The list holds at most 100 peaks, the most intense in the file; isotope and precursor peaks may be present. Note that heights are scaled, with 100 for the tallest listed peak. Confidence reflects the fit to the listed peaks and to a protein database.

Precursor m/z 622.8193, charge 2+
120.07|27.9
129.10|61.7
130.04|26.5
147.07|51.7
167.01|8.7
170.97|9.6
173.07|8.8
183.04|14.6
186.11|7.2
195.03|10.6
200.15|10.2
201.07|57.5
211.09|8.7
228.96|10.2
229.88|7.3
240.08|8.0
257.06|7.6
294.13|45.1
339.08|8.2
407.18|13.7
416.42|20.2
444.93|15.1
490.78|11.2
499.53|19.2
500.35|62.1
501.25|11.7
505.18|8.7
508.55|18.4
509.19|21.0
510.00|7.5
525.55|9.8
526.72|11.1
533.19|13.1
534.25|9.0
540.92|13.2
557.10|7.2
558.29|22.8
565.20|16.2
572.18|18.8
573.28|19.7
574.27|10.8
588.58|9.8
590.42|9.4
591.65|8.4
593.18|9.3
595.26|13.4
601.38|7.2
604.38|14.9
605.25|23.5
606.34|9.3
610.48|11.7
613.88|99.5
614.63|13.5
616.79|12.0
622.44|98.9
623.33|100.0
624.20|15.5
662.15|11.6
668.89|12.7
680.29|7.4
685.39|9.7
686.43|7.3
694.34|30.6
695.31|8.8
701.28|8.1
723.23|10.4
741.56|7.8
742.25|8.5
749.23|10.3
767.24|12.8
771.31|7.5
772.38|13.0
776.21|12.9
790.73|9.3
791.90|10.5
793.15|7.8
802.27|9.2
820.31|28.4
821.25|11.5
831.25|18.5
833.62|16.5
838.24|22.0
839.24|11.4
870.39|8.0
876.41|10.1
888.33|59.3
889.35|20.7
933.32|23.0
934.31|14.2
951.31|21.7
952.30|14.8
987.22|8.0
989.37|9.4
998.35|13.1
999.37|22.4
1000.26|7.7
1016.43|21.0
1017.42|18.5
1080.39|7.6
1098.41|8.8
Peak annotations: 147.07 -> y1; 294.13 -> y2; 407.18 -> y3; 565.20 -> y5; 694.34 -> y6; 831.25 -> y7; 888.33 -> y8; 1016.43 -> y9; 558.29 -> y10(2+); 228.96 -> b2; 680.29 -> b6; 767.24 -> b7; 838.24 -> b8; 951.31 -> b9; 1098.41 -> b10; 129.10 -> y1-H2O; 870.39 -> y8-H2O; 999.37 -> y9-NH3; 211.09 -> b2-H2O; 339.08 -> b3-H2O; 533.19 -> b5-H2O; 749.23 -> b7-H2O; 820.31 -> b8-H2O; 933.32 -> b9-H2O; 1080.39 -> b10-H2O; 201.07 -> a2; 613.88 -> parent-H2O(2+); 120.07 -> imm(F); 695.31 -> y6 M+1; 839.24 -> b8 M+1; 889.35 -> y8 M+1; 952.30 -> b9 M+1; 1000.26 -> y9-NH3 M+1
Leading candidate: EVQGHESALFK, probability 99%
Modified residues: none
Elemental formula: C55H85N15O18
Calculated monoisotopic mass: 1243.6197 Da
Error: +3.5 ppm
Matched intensity: 44%
Bond coverage: 10 of 10
Precursor neutral mass: 1243.624 Da
Order not shown by the fragments: none

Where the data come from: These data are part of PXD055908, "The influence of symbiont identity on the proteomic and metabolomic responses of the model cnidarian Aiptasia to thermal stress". Species: Exaiptasia diaphana. Sample conditions: material: host tissue fraction (symbionts removed). Digestion: trypsin. The mass spectrometer used was Orbitrap Fusion Lumos, with HCD as the fragmentation method. Low-resolution MS/MS; allow 0.5 m/z on fragment masses.